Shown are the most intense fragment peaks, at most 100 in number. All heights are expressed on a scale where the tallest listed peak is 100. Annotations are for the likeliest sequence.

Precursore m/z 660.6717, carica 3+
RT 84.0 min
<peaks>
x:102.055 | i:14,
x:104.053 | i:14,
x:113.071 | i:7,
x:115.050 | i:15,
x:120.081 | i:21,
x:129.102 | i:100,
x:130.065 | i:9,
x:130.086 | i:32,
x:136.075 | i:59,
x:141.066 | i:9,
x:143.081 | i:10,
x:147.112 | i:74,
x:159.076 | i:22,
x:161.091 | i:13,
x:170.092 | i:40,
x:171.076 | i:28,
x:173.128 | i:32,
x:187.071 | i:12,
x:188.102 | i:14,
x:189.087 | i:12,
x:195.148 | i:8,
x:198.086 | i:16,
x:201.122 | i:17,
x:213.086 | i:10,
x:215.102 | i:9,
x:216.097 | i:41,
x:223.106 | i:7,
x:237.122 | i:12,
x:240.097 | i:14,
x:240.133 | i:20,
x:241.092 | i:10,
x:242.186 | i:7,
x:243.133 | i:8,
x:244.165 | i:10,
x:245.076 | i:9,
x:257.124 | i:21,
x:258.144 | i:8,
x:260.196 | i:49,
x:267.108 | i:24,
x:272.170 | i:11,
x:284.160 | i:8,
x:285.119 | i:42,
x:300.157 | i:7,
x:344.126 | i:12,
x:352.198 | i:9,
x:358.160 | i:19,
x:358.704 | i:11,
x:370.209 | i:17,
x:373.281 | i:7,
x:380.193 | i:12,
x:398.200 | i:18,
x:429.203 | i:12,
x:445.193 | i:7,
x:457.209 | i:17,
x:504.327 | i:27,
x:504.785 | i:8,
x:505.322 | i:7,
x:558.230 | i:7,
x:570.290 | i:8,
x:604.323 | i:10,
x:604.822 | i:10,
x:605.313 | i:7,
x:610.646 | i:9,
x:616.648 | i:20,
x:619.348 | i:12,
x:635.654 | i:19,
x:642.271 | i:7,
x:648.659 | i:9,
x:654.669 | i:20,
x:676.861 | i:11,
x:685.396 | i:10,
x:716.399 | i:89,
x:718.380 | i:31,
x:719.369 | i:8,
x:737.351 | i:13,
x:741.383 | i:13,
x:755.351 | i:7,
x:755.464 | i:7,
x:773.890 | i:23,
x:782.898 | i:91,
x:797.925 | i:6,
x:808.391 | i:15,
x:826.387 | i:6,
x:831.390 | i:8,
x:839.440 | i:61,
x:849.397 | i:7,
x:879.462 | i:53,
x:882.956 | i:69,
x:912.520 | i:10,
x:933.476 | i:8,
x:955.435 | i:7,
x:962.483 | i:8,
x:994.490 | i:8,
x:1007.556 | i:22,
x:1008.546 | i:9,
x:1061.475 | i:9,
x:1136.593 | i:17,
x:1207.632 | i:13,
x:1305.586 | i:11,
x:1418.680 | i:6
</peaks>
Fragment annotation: y1 = 147.112, y2 = 260.196, y3 = 373.281, y5 = 619.348, y6 = 716.399, y6^2 = 358.704, y7 = 879.462, y8 = 1007.556, y9 = 1136.593, y10 = 1207.632, y10^2 = 604.323, y12^2 = 718.380, y13^2 = 782.898, y14^2 = 839.440, y15^2 = 882.956, y16^2 = 933.476, b2 = 115.050, b3 = 216.097, y1-H2O = 129.102, y1-NH3 = 130.086, y2-H2O = 242.186, y13-H2O^2 = 773.890, b3-H2O = 198.086, b4-H2O = 285.119, b5-H2O = 398.200, b7-H2O = 642.271, b8-H2O = 755.351, b9-H2O = 826.387, b10-H2O = 955.435, a3 = 188.102, precursor-H2O^3 = 654.669, int. GT-H2O = 141.066, int. GT = 159.076, int. TS-CO = 161.091, int. TS-H2O = 171.076, int. SI-CO = 173.128, int. TS = 189.087, int. SI = 201.122, int. PD = 213.086, int. EK-H2O = 240.133, int. IE = 243.133, int. ED = 245.076, int. EK = 258.144, int. DLA = 300.157, int. PDM = 344.126, int. IED = 358.160, int. SIED = 445.193, int. PDMI = 457.209, imm. E = 102.055, imm. M = 104.053, imm. Y = 136.075, y10^2 isotope = 604.822
Leading candidate: GGTSIEDLAEKYPDMIIK (firm, 99%)
Modifications: none
Molecular formula: C87H142N20O30S
Calculated monoisotopic mass: 1978.9921 Da
Precursor error: +0.6 ppm
Explained intensity: 70%
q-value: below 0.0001
Measured neutral mass: 1978.993 Da
Order taken from the database: D7-L8, D14-M15

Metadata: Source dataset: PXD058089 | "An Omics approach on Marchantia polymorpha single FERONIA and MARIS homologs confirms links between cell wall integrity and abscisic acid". The sample was sourced from Marchantia polymorpha. Recorded for this sample: run type: fraction series; material: thallus with rhizoids; pooled conditions: Tak-1, Tak-2, Mpfer-1, Mpmri-1; extract: strong cation exchange fractionation; fraction: SCX fraction 8. The protease here was trypsin. Spectra were acquired by HCD fragmentation; the instrument was Q Exactive Plus.